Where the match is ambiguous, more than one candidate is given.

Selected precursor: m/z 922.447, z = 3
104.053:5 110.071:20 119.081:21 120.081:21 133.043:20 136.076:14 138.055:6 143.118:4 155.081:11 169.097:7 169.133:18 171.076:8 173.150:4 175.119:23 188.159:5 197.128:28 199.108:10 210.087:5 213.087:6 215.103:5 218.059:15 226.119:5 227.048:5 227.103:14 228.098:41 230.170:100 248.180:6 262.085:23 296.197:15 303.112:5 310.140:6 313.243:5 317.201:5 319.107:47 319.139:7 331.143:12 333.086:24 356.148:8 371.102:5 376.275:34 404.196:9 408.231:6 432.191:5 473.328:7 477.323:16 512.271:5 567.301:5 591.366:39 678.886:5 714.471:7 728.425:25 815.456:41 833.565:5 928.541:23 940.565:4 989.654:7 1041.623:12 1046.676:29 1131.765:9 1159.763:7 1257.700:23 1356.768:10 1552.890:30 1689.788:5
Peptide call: TC[Carbamidomethyl]GLC[Carbamidomethyl]GDFNGMPVVSELLSHNTK[TMT6plex] (prob. 99%)
Mods: carbamidomethylation on C2, carbamidomethylation on C5 and a TMT 6/10/11-plex tag on K23; Neutral mass: 2764.319 Da; Order not fixed by the main ion series: T1-C2, C5-M11, P12-V13, S15-E16
Peak annotations:
ion	m/z
imm. M	104.05
imm. H	110.07
imm. F	120.08
imm. C(cam)	133.04
internal-PV-CO	169.13
internal-PV	197.13
internal-C[Carbamidomethyl]G	218.06
tag ion	230.17
b2	262.09
internal-PVV	296.20
internal-NGM	303.11
b3	319.11
internal-FNG	319.14
internal-C[Carbamidomethyl]GL	331.14
internal-C[Carbamidomethyl]GD	333.09
y1	376.28
a4	404.20
y5 2+	408.23
b4	432.19
y2	477.32
internal-PVVSE	512.27
y3	591.37
y10 2+	678.89
y4	728.43
y5	815.46
y6	928.54
y7	1041.62
y9	1257.70
y10	1356.77
y12	1552.89

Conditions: The sample analysed here came from Homo sapiens. The sample: material: esophageal biopsy; multiplexed: Barrett's esophagus, paired adjacent normal and non-Barrett's control biopsies. Protease used: trypsin. Data acquired on Q Exactive HF-X. Peaks come from MaxQuant's processed lists, in which most multiply charged fragments are given as 1+.